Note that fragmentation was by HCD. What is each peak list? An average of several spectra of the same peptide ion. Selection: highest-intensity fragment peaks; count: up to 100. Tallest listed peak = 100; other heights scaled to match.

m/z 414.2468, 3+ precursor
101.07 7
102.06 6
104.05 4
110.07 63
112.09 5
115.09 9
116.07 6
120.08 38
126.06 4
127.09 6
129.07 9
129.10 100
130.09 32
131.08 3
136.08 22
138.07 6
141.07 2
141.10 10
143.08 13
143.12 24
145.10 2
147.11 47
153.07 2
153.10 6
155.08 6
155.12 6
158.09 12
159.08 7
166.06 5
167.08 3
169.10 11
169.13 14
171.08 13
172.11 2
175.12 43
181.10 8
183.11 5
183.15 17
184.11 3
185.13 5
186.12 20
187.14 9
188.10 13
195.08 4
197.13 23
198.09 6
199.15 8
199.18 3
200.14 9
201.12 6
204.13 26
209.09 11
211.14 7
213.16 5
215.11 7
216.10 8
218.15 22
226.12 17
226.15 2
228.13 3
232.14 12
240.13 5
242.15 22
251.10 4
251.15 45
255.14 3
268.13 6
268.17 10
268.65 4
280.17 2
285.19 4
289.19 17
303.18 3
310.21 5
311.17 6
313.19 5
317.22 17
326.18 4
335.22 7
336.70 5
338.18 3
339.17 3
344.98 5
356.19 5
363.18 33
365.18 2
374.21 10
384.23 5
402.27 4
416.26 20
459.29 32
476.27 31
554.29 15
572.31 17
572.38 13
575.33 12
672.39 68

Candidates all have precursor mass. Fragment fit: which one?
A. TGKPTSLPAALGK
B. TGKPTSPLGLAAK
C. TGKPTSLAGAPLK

Select B (TGKPTSPLGLAAK). Matched b and y ions: 8 for A, 11 for B and 5 for C.

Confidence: 99%
Fragment annotation: y1-18 129.10, y1 147.11, y5 459.29, y1-17 130.09, y2 218.15, b6 572.31, y3 289.19, b6-18 554.29, y6 572.38, y2-18 200.14, b2 159.08, y7^2+ 335.22, y2-17 201.12, b4 384.23, b7-18^2+ 326.18, y4 402.27, a2 131.08, y3^2+ 145.10, b2-18 141.07